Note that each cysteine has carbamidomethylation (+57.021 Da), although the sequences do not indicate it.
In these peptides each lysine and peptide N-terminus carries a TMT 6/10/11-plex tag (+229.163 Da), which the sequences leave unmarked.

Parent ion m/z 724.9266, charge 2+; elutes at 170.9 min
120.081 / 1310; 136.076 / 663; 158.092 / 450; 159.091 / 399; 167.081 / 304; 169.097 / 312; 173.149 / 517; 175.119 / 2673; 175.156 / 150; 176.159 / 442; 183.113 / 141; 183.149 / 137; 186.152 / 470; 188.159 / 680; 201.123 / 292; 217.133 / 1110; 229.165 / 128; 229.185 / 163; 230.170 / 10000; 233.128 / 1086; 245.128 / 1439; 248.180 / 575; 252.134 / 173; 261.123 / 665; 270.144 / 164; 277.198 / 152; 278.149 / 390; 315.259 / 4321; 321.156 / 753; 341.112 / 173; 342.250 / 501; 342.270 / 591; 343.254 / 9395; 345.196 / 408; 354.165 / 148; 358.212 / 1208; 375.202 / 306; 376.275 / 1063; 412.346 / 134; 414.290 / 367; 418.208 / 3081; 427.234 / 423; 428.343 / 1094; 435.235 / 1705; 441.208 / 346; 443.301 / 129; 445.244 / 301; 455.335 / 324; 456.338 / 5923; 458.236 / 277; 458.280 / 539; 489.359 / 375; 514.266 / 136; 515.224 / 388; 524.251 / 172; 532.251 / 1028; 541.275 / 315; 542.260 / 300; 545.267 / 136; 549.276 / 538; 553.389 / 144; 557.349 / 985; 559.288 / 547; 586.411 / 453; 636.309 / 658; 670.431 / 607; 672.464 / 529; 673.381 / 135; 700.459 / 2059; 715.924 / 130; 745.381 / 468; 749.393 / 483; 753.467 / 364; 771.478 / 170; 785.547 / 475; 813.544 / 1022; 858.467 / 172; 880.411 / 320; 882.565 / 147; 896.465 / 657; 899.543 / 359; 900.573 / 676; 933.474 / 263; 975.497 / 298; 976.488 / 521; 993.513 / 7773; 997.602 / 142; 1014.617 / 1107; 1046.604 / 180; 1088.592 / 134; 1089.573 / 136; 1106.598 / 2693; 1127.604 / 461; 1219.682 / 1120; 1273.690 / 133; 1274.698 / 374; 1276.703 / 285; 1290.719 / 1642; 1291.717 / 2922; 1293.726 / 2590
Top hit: LLPFLSNPYR (prob. 99%)
Explained intensity: 72%
Bonds covered: 8 of 9
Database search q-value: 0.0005
Protein's organism: Homo sapiens
Neutral mass: 1447.839 Da
Residues the ladder does not order: P8-Y9
Peak annotations: imm. F (120.081), imm. Y (136.076), y1-NH3 (158.092), y1 (175.119), LS-H2O internal (183.113), LS internal (201.123), PF-CO internal (217.133), cleaved tag (230.170), PY-CO internal (233.128), PF internal (245.128), PY internal (261.123), a1 (315.259), y2-NH3 (321.156), b1 (343.254), LPF internal (358.212), y6++ (375.202), y3-NH3 (418.208), a2 (428.343), y3 (435.235), PFLS internal (445.244), b2 (456.338), y4-NH3 (532.251), y4 (549.276), b3 (553.389), PFLSN internal (559.288), y5 (636.309), a4 (672.464), b4 (700.459), precursor-H2O++ (715.924), y6 (749.393), a5 (785.547), b5 (813.544), b6-H2O (882.565), y7 (896.465), b6 (900.573), y8-H2O (975.497), y8-NH3 (976.488), y8 (993.513), b7 (1014.617), y9-H2O (1088.592), y9-NH3 (1089.573), y9 (1106.598)

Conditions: Species: Homo sapiens. Experimental condition: material: lung tissue; clinical group: never-smoker lung adenocarcinoma without EGFR or ALK alteration; extract: tryptic peptides, high-pH reversed-phase fraction, global proteome; fraction: 12. The peptides result from digestion with trypsin. Spectra were acquired by HCD fragmentation; the instrument was Q Exactive.